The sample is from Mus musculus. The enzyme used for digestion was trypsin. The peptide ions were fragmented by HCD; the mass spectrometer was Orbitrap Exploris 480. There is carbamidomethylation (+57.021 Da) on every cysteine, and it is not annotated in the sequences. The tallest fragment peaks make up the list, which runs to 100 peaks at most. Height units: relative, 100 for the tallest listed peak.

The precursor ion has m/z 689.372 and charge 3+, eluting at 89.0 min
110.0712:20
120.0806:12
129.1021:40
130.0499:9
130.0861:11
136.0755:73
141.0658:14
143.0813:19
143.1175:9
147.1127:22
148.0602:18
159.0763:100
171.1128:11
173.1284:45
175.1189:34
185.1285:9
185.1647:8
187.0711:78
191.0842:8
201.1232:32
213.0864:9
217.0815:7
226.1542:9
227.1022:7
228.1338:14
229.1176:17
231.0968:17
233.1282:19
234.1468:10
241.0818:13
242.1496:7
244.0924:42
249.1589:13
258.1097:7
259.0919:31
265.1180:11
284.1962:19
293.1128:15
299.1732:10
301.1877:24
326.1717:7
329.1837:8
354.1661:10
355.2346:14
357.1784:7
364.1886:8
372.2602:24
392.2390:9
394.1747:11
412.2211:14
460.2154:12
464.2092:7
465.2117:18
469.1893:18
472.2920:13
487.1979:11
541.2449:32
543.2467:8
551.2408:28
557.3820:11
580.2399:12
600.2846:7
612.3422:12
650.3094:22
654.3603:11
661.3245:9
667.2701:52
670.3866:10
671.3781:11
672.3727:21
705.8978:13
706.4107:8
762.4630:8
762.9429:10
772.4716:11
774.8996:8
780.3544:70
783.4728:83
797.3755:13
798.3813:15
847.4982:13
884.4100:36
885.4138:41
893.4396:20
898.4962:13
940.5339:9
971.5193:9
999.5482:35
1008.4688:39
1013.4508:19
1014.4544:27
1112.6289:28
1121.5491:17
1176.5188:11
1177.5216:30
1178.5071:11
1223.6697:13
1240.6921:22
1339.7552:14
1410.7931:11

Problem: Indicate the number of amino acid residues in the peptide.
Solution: Its length is 20 residues.

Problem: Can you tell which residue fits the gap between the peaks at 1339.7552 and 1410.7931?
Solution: A difference of 71.0379 is observed; it matches alanine (A), residue mass 71.0371.

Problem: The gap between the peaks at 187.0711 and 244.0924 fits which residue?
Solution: The gap equals 57.0213 and corresponds to glycine (G), which has a residue mass of 57.0215.

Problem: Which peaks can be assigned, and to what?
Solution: 147.1127 y1; 372.2602 y3; 557.3820 y5; 783.4728 y7; 392.2390 y7²⁺; 898.4962 y8; 999.5482 y9; 1112.6289 y10; 1240.6921 y11; 1339.7552 y12; 670.3866 y12²⁺; 1410.7931 y13; 705.8978 y13²⁺; 847.4982 y16²⁺; 940.5339 y18²⁺; 187.0711 b2; 244.0924 b3; 543.2467 b6; 129.1021 y1-H2O; 130.0861 y1-NH3; 355.2346 y3-NH3; 1223.6697 y11-NH3; 612.3422 y11-NH3²⁺; 159.0763 a2; 258.1097 AGE internal; 284.1962 GLL internal; 299.1732 AVQ internal; 357.1784 GEGL internal; 412.2211 PEGK internal

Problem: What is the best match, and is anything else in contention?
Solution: DAGEGLLAVQITDPEGKPKK
Confidence: 99%
Other contenders: -
Probable co-eluting peptide: EEIDILSDACSK/2 at m/z 690.32, with 234.1468 y2; 259.0919 b2; 394.1747 y3; 465.2117 y4; 580.2399 y5; 600.2846 b5; 667.2701 y6; 780.3544 y7; 893.4396 y8; 1008.4688 y9; 1121.5491 y10